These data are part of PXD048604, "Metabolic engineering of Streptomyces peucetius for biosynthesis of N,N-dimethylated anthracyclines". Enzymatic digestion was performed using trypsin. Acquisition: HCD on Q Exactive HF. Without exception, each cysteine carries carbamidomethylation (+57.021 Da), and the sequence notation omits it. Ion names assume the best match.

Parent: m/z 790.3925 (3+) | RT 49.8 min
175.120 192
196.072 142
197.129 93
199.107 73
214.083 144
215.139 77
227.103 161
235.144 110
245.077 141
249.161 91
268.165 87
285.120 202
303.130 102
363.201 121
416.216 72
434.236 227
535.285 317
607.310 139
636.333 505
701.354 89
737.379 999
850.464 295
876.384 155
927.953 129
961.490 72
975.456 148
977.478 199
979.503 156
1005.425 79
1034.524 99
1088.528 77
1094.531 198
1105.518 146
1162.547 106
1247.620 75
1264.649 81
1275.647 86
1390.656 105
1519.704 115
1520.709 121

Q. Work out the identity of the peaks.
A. 175.120 y1 +R | 363.201 y3 +TS | 434.236 y4 +A | 535.285 y5 +T | 636.333 y6 +T | 737.379 y7 +T | 850.464 y8 +L | 979.503 y9 +E | 1094.531 y10 +D | 1264.649 y12 +GL | 927.953 y17++ | 977.478 y18++ +V | 303.130 b4 | 416.216 b5 +L | 1105.518 b11 | 1162.547 b12 +G | 1275.647 b13 +L | 1390.656 b14 +D | 1519.704 b15 +E | 961.490 y9-H2O | 1247.620 y12-NH3 | 214.083 b3-H2O | 285.120 b4-H2O | 197.129 internal LT-H2O | 215.139 internal LT | 245.077 internal DE | 1520.709 b15 13C

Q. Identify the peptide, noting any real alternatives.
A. {"GSSALVFRGDDGLDELTTTATSR": "99%"}

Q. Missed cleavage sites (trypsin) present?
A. Yes, 1: after R8.

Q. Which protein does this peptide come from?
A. Anthranilate phosphoribosyltransferase (trpD, A0ABY6I760), residues 225 to 247.

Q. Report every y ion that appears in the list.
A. y1, y3, y4, y5, y6, y7, y8, y9, y10, y12, y17 and y18.

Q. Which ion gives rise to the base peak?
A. At m/z 737.379 the ion is y7, which denotes the last 7 residues (TTTATSR), charge 1+.